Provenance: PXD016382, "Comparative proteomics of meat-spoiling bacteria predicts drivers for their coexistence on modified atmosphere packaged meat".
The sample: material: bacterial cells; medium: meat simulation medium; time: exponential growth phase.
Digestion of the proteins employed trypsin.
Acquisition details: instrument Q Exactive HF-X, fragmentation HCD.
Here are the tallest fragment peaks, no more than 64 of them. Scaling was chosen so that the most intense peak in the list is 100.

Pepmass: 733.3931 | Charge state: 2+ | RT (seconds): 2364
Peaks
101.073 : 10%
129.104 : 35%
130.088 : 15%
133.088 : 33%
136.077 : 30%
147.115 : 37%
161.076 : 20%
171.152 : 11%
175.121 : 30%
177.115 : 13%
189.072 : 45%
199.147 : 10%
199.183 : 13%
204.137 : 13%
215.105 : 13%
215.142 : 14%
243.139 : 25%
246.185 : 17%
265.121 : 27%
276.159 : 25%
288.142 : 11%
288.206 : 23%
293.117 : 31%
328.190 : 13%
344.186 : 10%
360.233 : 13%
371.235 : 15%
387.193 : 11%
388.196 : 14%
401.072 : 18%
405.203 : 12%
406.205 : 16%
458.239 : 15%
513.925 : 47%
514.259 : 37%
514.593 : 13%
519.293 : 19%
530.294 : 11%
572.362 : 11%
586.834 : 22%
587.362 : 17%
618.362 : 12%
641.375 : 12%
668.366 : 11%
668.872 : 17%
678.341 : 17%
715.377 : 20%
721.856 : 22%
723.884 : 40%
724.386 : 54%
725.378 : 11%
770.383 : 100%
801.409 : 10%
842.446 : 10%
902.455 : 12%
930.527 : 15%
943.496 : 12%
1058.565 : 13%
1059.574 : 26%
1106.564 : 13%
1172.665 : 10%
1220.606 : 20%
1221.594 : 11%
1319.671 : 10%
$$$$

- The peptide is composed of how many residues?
  12 residues in total.

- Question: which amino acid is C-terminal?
  Lysine, K.

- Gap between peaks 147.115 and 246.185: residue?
  Delta = 99.070; match: valine (V) (residue mass 99.068).

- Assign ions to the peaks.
  147.115 → y_1 +K
246.185 → y_2 +V
360.233 → y_3 +N
668.872 → y_11^2+
842.446 → b_7
943.496 → b_8 +T
1106.564 → b_9 +Y
1220.606 → b_10 +N
1319.671 → b_11 +V
129.104 → y_1-18
130.088 → y_1-17
724.386 → precursor-18^2+
136.077 → immonium Y

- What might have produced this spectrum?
  ERDTILNTYNVK
Conf.: 99%

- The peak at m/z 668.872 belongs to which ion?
  The annotation at m/z 668.872 is y_11^2+, which stands for the last 11 residues (RDTILNTYNVK), charge 2+.